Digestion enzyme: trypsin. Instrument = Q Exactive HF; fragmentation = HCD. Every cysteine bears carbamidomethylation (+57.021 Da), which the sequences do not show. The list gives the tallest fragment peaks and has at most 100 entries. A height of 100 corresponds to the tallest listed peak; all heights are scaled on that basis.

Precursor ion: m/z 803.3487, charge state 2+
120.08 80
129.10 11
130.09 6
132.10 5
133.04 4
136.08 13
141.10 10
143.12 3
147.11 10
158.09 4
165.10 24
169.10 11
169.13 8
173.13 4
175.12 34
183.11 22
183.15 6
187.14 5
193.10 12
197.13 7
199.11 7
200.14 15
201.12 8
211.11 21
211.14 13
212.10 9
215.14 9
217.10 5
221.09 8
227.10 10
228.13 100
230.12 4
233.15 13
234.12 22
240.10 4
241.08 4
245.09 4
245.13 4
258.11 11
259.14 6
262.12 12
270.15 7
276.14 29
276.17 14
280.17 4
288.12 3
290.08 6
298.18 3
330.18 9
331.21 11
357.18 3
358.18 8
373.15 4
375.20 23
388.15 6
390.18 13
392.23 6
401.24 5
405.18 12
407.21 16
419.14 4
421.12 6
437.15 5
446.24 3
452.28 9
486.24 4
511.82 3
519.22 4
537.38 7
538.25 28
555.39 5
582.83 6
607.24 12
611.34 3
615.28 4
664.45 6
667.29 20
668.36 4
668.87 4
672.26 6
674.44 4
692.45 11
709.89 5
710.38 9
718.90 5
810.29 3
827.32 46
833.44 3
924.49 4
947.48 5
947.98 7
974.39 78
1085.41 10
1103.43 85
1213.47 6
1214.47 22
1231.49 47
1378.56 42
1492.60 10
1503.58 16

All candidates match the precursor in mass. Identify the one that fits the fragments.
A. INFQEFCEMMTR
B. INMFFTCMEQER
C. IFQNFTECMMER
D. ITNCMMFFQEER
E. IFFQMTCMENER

A, that is, INFQEFCEMMTR.

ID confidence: very strong
Annotation:
  120.08 imm F
  133.04 imm C(cam)
  158.09 y1-NH3+
  175.12 y1+
  200.14 a2+
  211.11 b2-NH3+
  228.13 b2+
  230.12 int(QE-CO)
  234.12 int(NF-CO)
  240.10 int(QE-H2O)
  258.11 int(QE)
  259.14 y2-NH3+
  262.12 int(NF)
  276.14 int(FQ)
  276.17 y2+
  290.08 int(CE)
  358.18 b3-NH3+
  375.20 b3+
  390.18 y3-NH3+
  405.18 int(FQE)
  407.21 y3+
  419.14 int(EFC-H2O)
  421.12 int(CEM)
  437.15 int(EFC)
  486.24 b4-NH3+
  519.22 int(NFQE)
  538.25 y4+
  607.24 y9-H2O++
  615.28 b5-NH3+
  667.29 y5+
  810.29 y6-NH3+
  827.32 y6+
  974.39 y7+
  1103.43 y8+
  1213.47 y9-H2O+
  1214.47 y9-NH3+
  1231.49 y9+
  1378.56 y10+
  1492.60 y11+